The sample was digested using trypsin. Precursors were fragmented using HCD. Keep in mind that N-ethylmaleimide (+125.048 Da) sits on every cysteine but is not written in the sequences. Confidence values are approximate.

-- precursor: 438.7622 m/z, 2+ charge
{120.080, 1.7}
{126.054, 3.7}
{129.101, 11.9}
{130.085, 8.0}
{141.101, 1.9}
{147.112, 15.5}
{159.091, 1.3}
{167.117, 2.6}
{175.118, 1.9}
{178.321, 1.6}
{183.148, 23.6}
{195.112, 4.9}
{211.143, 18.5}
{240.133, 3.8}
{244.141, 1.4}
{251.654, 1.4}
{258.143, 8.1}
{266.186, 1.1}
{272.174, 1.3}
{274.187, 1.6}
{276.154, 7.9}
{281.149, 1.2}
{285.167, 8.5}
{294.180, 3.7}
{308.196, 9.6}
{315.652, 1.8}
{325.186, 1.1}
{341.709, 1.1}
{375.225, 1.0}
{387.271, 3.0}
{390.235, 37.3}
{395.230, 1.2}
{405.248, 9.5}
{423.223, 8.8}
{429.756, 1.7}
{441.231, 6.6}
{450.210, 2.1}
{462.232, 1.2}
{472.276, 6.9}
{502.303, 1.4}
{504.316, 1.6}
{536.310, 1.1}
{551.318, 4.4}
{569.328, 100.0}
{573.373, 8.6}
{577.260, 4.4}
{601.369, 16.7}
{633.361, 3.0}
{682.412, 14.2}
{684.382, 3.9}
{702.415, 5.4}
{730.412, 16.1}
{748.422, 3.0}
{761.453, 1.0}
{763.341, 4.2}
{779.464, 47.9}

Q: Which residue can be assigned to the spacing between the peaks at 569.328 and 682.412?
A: The peaks are 113.084 apart, matching leucine or isoleucine (L/I) with residue mass 113.084.

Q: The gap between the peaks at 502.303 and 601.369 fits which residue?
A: Here the gap is 99.066, a match for valine (V) with its residue mass of 99.068.

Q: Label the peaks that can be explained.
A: 147.112 y_1 +K, 276.154 y_2 +E, 375.225 y_3 +V, 472.276 y_4 +P, 569.328 y_5 +P, 285.167 y_5^2, 682.412 y_6 +L, 341.709 y_6^2, 779.464 y_7 +P, 390.235 y_7^2, 195.112 b_2 +PP, 308.196 b_3 +L, 405.248 b_4 +P, 502.303 b_5 +P, 601.369 b_6 +V, 730.412 b_7 +E, 129.101 y_1-H2O, 130.085 y_1-NH3, 258.143 y_2-H2O, 551.318 y_5-H2O, 761.453 y_7-H2O, 167.117 a_2, 573.373 a_6, 702.415 a_7, 429.756 p-H2O^2, 183.148 int(PL-CO), 211.143 int(PL), 294.180 int(PPV), 423.223 int(PPVE), 504.316 int(PLPPV), 633.361 int(PLPPVE)

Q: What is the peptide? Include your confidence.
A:
1. PPLPPVEK (0.99)

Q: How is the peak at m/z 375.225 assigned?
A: What appears at m/z 375.225 is y_3, namely the last 3 residues (VEK), charge 1+.

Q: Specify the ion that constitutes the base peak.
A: m/z 569.328: y_5, the last 5 residues (PPVEK), charge 1+.

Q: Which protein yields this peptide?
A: RHTO0S20e00826g1_1 (RHTO0S_20e00826g, A0A061BHC0, Rhodotorula toruloides), residues 446 to 453; number of other genes with the same peptide: 1.

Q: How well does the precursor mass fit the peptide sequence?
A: The theoretical value, m/z 438.7631, yields a relative error of -2.1 ppm.